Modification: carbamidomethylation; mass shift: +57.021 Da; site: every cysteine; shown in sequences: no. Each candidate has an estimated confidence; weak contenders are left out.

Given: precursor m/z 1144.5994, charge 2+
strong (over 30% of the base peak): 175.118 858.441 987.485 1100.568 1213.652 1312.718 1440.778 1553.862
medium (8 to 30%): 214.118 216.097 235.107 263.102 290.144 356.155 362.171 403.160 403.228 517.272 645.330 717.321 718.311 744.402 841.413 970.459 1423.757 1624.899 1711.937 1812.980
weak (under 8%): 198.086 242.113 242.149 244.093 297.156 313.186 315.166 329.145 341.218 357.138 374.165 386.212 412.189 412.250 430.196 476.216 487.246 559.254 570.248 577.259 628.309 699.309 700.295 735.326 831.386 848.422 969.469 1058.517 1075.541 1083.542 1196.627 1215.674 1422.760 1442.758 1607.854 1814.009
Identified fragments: 1213.65 is y10; 1440.78 is y12; 1100.57 is y9; 987.49 is y8; 1312.72 is y11; 175.12 is y1; 1553.86 is y13; 858.44 is y7; 1423.76 is y12-NH3; 1624.90 is y14; 1711.94 is y15; 263.10 is b2; 216.10 is int(NT); 517.27 is y4; 645.33 is y5; 744.40 is y6; 717.32 is b7-H2O; 1812.98 is y16; 403.23 is y3; 841.41 is y7-NH3; 362.17 is b3; 290.14 is y2; 214.12 is int(VN); 235.11 is a2; 970.46 is y8-NH3; 735.33 is b7; 198.09 is int(NT-H2O); 315.17 is int(VNT); 242.15 is int(IQ); 1075.54 is b10; 628.31 is y5-NH3; 341.22 is int(IQV); 1422.76 is y12-H2O; 430.20 is int(DVNT); 476.22 is b4; 1083.54 is y9-NH3; 969.47 is y8-H2O; 374.17 is int(NTSA); 1196.63 is y10-NH3; 244.09 is int(EN); 831.39 is b8-NH3; 1058.52 is b10-NH3; 329.15 is int(DVN); 577.26 is b5; 313.19 is int(AIQ); 559.25 is b5-H2O; 297.16 is int(VNT-H2O)
Plausible peptides:
- FDVNTSAIQVLIENVQNLDR: 99%
PTMs: none | Elemental formula: C99H162N28O34 | Theoretical neutral mass: 2287.1808 Da | Intensity explained: 89% | Bonds covered: 18 of 19 | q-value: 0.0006 | Order not shown by the fragments: F1-D2

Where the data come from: Sample conditions: organism: Dichocoenia stokesii; material: coral nubbin (tissue with skeleton). Proteins were cut into peptides with trypsin. The instrument was Orbitrap Fusion Lumos.